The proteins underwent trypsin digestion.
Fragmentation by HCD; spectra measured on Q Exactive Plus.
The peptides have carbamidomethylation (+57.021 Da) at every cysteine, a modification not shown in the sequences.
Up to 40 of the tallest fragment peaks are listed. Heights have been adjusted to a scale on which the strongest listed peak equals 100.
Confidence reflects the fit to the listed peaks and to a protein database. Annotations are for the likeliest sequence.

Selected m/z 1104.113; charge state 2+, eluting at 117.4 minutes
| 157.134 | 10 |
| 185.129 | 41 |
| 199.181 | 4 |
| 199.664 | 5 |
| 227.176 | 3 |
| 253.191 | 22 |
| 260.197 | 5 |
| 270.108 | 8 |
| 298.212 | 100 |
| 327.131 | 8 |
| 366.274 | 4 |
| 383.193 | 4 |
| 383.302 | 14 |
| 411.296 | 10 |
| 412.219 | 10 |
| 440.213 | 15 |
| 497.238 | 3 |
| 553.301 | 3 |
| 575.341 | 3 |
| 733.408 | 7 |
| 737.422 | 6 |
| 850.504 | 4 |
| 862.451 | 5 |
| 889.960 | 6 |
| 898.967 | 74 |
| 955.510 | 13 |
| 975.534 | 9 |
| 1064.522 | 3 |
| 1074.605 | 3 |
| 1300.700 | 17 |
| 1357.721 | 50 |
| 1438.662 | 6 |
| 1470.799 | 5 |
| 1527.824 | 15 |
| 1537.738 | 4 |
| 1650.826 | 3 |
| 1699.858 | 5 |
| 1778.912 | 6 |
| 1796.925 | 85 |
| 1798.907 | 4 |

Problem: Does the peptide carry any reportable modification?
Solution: No, there is none to report.

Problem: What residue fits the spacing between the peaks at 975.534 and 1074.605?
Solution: Gap of 99.071 observed, consistent with residue mass 99.068 for valine (V).

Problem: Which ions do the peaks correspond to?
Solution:
m/z 157.134: a2+
m/z 185.129: b2+
m/z 199.181: internal LL-CO
m/z 227.176: internal LL
m/z 260.197: y2+
m/z 270.108: internal PGD
m/z 298.212: b3+
m/z 327.131: internal PGDG
m/z 383.193: internal LPGD
m/z 383.302: a4+
m/z 411.296: b4+
m/z 440.213: internal PGDGI
m/z 497.238: internal PGDGIG
m/z 575.341: y5+
m/z 733.408: y7+
m/z 737.422: b8+
m/z 850.504: b9+
m/z 862.451: y8+
m/z 889.960: y18-H2O++
m/z 898.967: y18++
m/z 955.510: y19++
m/z 975.534: y9+
m/z 1074.605: y10+
m/z 1300.700: y12+
m/z 1357.721: y13+
m/z 1470.799: y14+
m/z 1527.824: y15+
m/z 1778.912: y18-H2O+
m/z 1796.925: y18+

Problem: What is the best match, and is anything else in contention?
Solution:
  IALLPGDGIGPEVLESATDVLK [99%]

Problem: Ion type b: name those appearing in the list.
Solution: b2, b3, b4, b8 and b9.

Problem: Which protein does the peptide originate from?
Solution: 3-isopropylmalate dehydrogenase (leuB, P05645, Bacillus subtilis), residues 5 to 26.

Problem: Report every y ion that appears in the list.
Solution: y2, y5, y7, y8, y9, y10, y12, y13, y14, y15, y18 and y19.